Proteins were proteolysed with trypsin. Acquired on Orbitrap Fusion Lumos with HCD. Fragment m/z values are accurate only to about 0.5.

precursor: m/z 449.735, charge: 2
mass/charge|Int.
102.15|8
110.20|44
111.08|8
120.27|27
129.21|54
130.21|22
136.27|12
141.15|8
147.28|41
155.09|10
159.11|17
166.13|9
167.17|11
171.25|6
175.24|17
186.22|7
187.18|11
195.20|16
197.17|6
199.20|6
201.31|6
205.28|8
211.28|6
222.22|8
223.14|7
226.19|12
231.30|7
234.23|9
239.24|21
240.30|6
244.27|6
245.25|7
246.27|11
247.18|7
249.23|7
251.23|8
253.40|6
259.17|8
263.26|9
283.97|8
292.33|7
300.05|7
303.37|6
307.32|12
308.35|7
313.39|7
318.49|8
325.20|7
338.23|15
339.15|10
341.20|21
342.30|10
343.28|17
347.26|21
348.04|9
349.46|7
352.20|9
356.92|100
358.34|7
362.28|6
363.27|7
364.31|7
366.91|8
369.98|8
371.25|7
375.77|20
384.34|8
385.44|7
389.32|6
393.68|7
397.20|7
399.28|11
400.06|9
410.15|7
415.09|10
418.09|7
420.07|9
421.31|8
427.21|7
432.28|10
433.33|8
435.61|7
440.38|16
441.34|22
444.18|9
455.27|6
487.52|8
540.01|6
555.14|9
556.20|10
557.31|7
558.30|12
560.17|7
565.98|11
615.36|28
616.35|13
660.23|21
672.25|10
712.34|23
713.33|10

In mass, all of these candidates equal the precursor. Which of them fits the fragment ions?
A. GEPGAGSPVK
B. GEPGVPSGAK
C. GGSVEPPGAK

Final answer: A, GEPGAGSPVK. Matched ions (b and y): 15 for A, 12 for B and 4 for C.

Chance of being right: 99%
Annotated peaks: 129.21 -> y1-H2O, 147.28 -> y1, 159.11 -> a2, 187.18 -> b2, 246.27 -> y2, 341.20 -> b4, 343.28 -> y3, 356.92 -> y8²⁺, 556.20 -> b7, 558.30 -> y6, 615.36 -> y7, 616.35 -> y7 M+1, 712.34 -> y8, 713.33 -> y8 M+1